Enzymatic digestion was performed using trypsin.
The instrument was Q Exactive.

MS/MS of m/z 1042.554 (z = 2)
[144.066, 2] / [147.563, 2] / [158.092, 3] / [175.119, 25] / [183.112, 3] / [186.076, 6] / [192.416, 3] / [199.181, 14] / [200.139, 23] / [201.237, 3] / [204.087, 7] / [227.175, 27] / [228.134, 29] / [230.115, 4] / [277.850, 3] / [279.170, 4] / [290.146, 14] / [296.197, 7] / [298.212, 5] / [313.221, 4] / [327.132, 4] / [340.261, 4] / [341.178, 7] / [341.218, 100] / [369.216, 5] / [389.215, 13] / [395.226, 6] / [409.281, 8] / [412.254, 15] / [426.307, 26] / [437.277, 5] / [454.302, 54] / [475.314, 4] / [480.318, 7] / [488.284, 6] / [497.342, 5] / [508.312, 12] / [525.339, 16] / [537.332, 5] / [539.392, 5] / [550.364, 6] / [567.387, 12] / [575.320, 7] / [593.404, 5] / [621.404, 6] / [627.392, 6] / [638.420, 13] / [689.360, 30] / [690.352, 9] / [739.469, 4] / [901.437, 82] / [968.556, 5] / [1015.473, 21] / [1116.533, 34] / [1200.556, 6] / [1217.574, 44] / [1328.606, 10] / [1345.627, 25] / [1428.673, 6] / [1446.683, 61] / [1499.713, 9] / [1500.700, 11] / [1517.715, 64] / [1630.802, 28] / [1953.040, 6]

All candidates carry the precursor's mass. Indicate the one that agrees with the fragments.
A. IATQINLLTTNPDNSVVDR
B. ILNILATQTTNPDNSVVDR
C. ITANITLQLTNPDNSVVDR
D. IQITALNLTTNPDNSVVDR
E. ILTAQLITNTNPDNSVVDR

B, ILNILATQTTNPDNSVVDR. Count of matched b and y ions: 10 for A, 20 for B, 9 for C, 10 for D and 10 for E.

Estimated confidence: 99%
Peak assignments:
m/z 175.119: y1
m/z 290.146: y2
m/z 389.215: y3
m/z 488.284: y4
m/z 575.320: y5
m/z 689.360: y6
m/z 901.437: y8
m/z 1015.473: y9
m/z 1116.533: y10
m/z 1217.574: y11
m/z 1345.627: y12
m/z 1446.683: y13
m/z 1517.715: y14
m/z 1630.802: y15
m/z 227.175: b2
m/z 341.218: b3
m/z 454.302: b4
m/z 567.387: b5
m/z 638.420: b6
m/z 739.469: b7
m/z 158.092: y1-NH3
m/z 1200.556: y11-NH3
m/z 1328.606: y12-NH3
m/z 1428.673: y13-H2O
m/z 1499.713: y14-H2O
m/z 1500.700: y14-NH3
m/z 437.277: b4-NH3
m/z 550.364: b5-NH3
m/z 621.404: b6-NH3
m/z 199.181: a2
m/z 313.221: a3
m/z 426.307: a4
m/z 539.392: a5
m/z 200.139: internal LN-CO
m/z 228.134: internal LN
m/z 230.115: internal TQ
m/z 298.212: internal ILA
m/z 327.132: internal NPD
m/z 412.254: internal NILA